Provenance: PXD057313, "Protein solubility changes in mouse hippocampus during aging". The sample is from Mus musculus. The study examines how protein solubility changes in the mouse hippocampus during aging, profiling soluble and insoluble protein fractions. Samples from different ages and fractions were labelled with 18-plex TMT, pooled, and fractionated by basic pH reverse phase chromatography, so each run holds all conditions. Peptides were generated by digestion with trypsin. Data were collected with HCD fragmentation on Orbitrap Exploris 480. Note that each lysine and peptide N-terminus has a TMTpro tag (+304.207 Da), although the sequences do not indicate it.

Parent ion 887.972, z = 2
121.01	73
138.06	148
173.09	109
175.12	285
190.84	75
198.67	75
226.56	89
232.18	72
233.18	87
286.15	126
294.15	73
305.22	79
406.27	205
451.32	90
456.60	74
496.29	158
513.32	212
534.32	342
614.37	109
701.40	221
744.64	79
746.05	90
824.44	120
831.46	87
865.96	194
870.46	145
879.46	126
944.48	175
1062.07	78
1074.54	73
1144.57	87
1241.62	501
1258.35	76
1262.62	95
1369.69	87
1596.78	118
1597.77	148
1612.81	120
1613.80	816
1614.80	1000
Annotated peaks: [(175.12, "y1"), (286.15, "y2-NH3"), (305.22, "cleaved tag"), (406.27, "b1"), (496.29, "y4-NH3"), (513.32, "y4"), (534.32, "b2"), (614.37, "y5"), (701.40, "y6"), (831.46, "b5"), (879.46, "prec-NH3++"), (944.48, "y8"), (1074.54, "b7"), (1144.57, "y10"), (1241.62, "y11"), (1262.62, "b9"), (1369.69, "y12")]
ID: TQPAENESTPIQR - firm
Chemical formula: C68[13C]7H124N20[15N]2O27
Share of listed intensity explained: 43%
Bonds covered: 8 of 12
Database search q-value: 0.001
Source protein: Bromodomain-containing protein 9 (Brd9, Q3UQU0)
Position in protein: 131-143
Organism: Mus musculus
Order taken from the database: A4-E5, N6-E7, P10-Q12